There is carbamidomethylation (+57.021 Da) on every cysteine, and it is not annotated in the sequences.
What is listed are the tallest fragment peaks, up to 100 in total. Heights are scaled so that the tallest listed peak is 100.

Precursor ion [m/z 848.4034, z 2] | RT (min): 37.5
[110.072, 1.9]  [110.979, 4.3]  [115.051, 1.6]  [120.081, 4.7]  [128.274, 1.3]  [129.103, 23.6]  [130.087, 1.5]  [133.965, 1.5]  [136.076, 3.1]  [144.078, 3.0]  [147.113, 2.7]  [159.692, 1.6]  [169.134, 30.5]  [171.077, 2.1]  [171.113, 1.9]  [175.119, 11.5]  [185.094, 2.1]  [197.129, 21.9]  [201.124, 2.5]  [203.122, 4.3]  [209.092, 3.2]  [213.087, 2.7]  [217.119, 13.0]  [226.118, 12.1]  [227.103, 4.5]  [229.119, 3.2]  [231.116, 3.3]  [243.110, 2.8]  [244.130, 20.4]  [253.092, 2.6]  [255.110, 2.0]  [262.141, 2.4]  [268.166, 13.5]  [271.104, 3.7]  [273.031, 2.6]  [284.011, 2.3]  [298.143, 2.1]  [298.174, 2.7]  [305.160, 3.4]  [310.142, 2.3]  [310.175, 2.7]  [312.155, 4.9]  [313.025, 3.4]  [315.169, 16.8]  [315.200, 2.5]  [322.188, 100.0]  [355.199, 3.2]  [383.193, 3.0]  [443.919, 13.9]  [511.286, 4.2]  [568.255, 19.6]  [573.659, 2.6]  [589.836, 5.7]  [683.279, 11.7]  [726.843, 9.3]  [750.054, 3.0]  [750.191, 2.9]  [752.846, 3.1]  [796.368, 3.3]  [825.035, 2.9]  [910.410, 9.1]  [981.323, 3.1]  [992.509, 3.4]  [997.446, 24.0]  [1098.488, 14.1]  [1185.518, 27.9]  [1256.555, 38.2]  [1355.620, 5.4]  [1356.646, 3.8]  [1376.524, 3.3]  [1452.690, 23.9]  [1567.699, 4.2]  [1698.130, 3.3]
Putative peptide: KDPVASTSNLDMDFR
Confidence in the match: 99%
Chemical formula: C71H114N20O26S | Precursor mass error: -0.7 ppm | Explained intensity: 75% | Cleavages seen: 13 of 14 | Observed mass: 1694.792 Da | Stretches of unproven order: M12-D13
Assignments: 175.119 [y1 +R] | 322.188 [y2 +F] | 568.255 [y4 +MD] | 683.279 [y5 +D] | 796.368 [y6 +L] | 910.410 [y7 +N] | 997.446 [y8 +S] | 1098.488 [y9 +T] | 1185.518 [y10 +S] | 1256.555 [y11 +A] | 1355.620 [y12 +V] | 1452.690 [y13 +P] | 726.843 [y13(2+)] | 1567.699 [y14 +D] | 244.130 [b2 +KD] | 511.286 [b5 +PVA] | 305.160 [y2-17] | 226.118 [b2-18] | 227.103 [b2-17] | 752.846 [b14-17(2+)] | 169.134 [int(PV-28)] | 171.113 [int(VA)] | 185.094 [int(DP-28)] | 197.129 [int(PV)] | 201.124 [int(LD-28)] | 213.087 [int(DP)] | 229.119 [int(LD)] | 268.166 [int(PVA)] | 312.155 [int(DPV)] | 315.169 [int(SNL)] | 355.199 [int(PVAS)] | 383.193 [int(DPVA)] | 120.081 [Imm-F]

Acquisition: The sample comes from Homo sapiens. The spectra were recorded with HCD fragmentation.